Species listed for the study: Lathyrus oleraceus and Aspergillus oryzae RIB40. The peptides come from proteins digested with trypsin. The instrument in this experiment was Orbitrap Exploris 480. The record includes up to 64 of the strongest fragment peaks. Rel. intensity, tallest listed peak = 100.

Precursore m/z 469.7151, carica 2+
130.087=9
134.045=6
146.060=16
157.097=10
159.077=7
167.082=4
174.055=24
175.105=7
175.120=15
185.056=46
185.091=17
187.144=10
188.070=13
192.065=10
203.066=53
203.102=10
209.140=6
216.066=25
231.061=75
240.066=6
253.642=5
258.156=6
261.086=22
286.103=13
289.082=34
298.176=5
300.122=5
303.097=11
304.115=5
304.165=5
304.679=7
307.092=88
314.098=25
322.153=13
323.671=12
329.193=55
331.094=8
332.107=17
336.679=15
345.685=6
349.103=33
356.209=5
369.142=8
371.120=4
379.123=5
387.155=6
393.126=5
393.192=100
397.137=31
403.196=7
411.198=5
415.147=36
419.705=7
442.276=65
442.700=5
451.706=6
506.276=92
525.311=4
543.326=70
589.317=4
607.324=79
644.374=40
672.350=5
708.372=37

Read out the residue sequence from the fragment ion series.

The 2+ precursor at m/z 469.7151 corresponds to a neutral mass of 937.416 Da.

For the y series, read from the C-terminus and start from water plus a proton (19.018):
y1 175.120: +156.102 = R
y2 322.153: +147.033 = M(+15.99)
y3 393.192: +71.039 = A
y4 506.276: +113.084 = L/I
y5 607.324: +101.048 = T
y6 708.372: +101.048 = T
MH+ - last y ion: 230.05 = perhaps D + D

The b-ion series, read from the N-terminus, with a start of 1.007 (one proton):
b2 231.061: +230.054 = perhaps D + D
b3 332.107: +101.046 = T

Result: [230.054 Da]TTLAM(ox)R, incomplete where a mass is shown. Each L may be isoleucine.

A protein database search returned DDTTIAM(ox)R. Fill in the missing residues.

- DD: calculated 230.054, observed 230.054
Calculated mass 937.417 Da; observed 937.416 Da.

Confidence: 0.99
Fragment matches: [(175.120, "y(1)+ +R"), (322.153, "y(2)+ +M(ox)"), (393.192, "y(3)+ +A"), (506.276, "y(4)+ +I"), (253.642, "y(4)++"), (607.324, "y(5)+ +T"), (304.165, "y(5)++"), (708.372, "y(6)+ +T"), (231.061, "b(2)+ +DD"), (332.107, "b(3)+ +T"), (258.156, "y(2)-CH4SO+"), (329.193, "y(3)-CH4SO+"), (442.276, "y(4)-CH4SO+"), (543.326, "y(5)-CH4SO+"), (589.317, "y(5)-H2O+"), (644.374, "y(6)-CH4SO+"), (345.685, "y(6)-H2O++"), (403.196, "y(7)-H2O++"), (314.098, "b(3)-H2O+"), (415.147, "b(4)-H2O+"), (203.066, "a(2)+"), (304.115, "a(3)+"), (185.091, "int TT-H2O"), (203.102, "int TT")]